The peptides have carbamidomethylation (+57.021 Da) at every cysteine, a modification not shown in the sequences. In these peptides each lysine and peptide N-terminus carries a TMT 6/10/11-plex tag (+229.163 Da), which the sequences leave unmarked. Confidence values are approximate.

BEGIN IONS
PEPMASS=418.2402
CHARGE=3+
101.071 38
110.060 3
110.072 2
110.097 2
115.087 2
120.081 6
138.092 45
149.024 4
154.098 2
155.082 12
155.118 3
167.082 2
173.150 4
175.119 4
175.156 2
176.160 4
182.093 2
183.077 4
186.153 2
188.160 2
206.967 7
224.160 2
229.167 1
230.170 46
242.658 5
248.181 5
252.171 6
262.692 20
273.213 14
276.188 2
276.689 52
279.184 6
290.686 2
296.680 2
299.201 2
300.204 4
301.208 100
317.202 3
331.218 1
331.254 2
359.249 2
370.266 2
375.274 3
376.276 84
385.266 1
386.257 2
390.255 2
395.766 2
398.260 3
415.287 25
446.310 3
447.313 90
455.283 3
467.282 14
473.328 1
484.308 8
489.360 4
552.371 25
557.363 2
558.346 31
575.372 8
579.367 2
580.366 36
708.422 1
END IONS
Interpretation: APS(ph)IQAK
Probability correct: 50%
Close rivals: APS(ph)LQAK (50%)
Measured neutral mass: 1251.699 Da
Identified fragments under the best match: 301.21 = b1, 447.31 = y2, 376.28 = y1, 230.17 = whole tag, 101.07 = immonium Q, 580.37 = b4-H3PO4, 558.35 = y3-NH3, 273.21 = a1, 467.28 = b3-H3PO4, 575.37 = y3, 398.26 = b2, 359.25 = y1-NH3, 370.27 = a2, 557.36 = y3-H2O, 224.16 = y2++, 708.42 = b5-H3PO4

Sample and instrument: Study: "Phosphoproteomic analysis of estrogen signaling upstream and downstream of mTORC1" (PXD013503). The sample was obtained from Homo sapiens. Recorded for this sample: strain: MCF-7; material: cells; mixed conditions: estrogen; estrogen plus rapamycin. The measurements were made on Q Exactive.